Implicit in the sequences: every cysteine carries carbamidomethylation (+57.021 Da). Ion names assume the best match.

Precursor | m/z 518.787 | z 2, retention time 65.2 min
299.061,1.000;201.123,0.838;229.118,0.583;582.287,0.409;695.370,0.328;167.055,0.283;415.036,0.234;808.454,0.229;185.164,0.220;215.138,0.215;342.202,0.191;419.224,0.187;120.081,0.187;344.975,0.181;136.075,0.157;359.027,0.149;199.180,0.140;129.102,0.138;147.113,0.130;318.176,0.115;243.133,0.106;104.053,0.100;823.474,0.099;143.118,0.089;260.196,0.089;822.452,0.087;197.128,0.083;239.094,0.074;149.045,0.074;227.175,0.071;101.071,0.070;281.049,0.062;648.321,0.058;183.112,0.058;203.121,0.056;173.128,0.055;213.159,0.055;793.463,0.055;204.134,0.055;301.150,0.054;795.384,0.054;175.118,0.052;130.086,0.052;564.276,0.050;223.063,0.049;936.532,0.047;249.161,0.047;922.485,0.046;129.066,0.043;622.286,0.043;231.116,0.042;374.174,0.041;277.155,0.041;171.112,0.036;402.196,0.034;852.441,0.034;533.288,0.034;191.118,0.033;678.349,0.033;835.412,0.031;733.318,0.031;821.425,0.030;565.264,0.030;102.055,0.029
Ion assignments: a2 at 201.123 | b2 at 229.118 | y5 at 582.287 | y6 at 695.370 | y7 at 808.454 | b3 at 342.202 | y4 at 419.224 | immonium Y at 136.075 | int LL-CO at 199.180 | y1-H2O at 129.102 | y1 at 147.113 | y3 at 318.176 | int LL at 227.175 | y2 at 204.134 | y3-NH3 at 301.150 | y1-NH3 at 130.086 | y5-H2O at 564.276 | int LY-CO at 249.161 | int LY at 277.155 | y4-NH3 at 402.196 | y6-NH3 at 678.349 | y5-NH3 at 565.264
Top hit: DLLLYTNGK, high
Modified residues: none
Molecular formula: C47H77N11O15
Monoisotopic mass: 1035.5601 Da
Share of listed intensity explained: 47%
Backbone bonds with an ion: 7 of 8
Order not fixed by the main ion series: D1-L2

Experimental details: Species of origin: Marchantia polymorpha. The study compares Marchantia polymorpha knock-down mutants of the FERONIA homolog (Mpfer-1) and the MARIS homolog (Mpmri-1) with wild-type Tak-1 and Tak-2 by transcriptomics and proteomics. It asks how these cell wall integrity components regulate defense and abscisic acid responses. Sample details: run type: fraction series; material: thallus with rhizoids; pooled conditions: Tak-1, Tak-2, Mpfer-1, Mpmri-1; extract: strong cation exchange fractionation; fraction: SCX fraction 5. Protease used: trypsin. Acquired on Q Exactive Plus with HCD.